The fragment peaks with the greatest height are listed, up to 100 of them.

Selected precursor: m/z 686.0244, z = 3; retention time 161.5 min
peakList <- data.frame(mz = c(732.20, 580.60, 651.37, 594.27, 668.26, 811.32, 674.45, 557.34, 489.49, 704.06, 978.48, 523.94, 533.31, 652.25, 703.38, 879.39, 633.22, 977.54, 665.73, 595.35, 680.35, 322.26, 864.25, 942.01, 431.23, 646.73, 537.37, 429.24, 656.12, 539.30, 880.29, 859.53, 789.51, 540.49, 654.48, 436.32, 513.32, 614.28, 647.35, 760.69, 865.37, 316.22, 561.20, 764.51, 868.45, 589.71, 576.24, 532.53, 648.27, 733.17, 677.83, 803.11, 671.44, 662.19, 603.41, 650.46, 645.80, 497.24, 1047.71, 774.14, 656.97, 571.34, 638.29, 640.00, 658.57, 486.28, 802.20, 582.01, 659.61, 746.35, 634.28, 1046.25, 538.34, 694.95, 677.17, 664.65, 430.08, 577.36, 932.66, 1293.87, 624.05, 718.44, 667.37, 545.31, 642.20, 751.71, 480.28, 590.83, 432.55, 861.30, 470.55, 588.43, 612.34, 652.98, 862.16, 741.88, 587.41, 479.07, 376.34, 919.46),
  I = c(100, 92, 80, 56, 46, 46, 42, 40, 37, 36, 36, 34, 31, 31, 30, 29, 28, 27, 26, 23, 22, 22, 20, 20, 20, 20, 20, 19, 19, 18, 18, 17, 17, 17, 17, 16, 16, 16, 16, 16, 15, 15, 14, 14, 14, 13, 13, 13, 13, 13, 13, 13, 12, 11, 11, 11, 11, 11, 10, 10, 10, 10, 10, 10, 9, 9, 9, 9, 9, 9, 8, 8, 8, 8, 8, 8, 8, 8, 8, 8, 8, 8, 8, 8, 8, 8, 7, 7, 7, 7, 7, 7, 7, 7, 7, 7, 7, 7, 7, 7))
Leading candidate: (tmt)-SEVGDFLSLDLGGTNFR 0.99
Elemental formula: C88[13C]4H143N22[15N]O30
Monoisotopic mass: 2055.0476 Da
Precursor mass error: +1.8 ppm
Share of listed intensity explained: 44%
Backbone bonds with an ion: 10 of 16
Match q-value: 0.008
Protein's organism: Mus musculus
Observed mass: 2055.051 Da
Residues whose order the peaks leave open: S1-V3, G4-L7, F16-R17
Labelled peaks: y2 = 322.26, y3 = 436.32, b7²⁺ = 489.49, y9²⁺ = 497.24, b8-H2O²⁺ = 523.94, y4 = 537.37, y4 M+1 = 538.34, b3 = 545.31, y5-H2O = 576.24, b9-H2O²⁺ = 580.60, y5 = 594.27, y5 M+1 = 595.35, b10²⁺ = 646.73, y6 = 651.37, y6 M+1 = 652.25, parent-H2O³⁺ = 680.35, b11²⁺ = 703.38, b12²⁺ = 732.20, y7-H2O = 746.35, b13²⁺ = 760.69, y7 = 764.51, b14²⁺ = 811.32, y8 = 879.39, y8 M+1 = 880.29, b16-H2O²⁺ = 932.66, b7 = 977.54

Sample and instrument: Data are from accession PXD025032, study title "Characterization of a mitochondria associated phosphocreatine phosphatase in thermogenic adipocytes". The material is from Mus musculus. The study asks what enzyme drives futile creatine cycling in thermogenic fat cells. A purified mitochondrial fraction with phosphocreatine hydrolase activity was analysed by quantitative proteomics, identifying TNAP, and adipose tissue from mice with adipocyte TNAP depletion was compared with controls. Samples were TMTpro-multiplexed, so each run holds several conditions. Peptides were generated by digestion with trypsin. Acquisition details: instrument Orbitrap Fusion Lumos, fragmentation CID. Expect fragment mass errors of up to 0.5 m/z.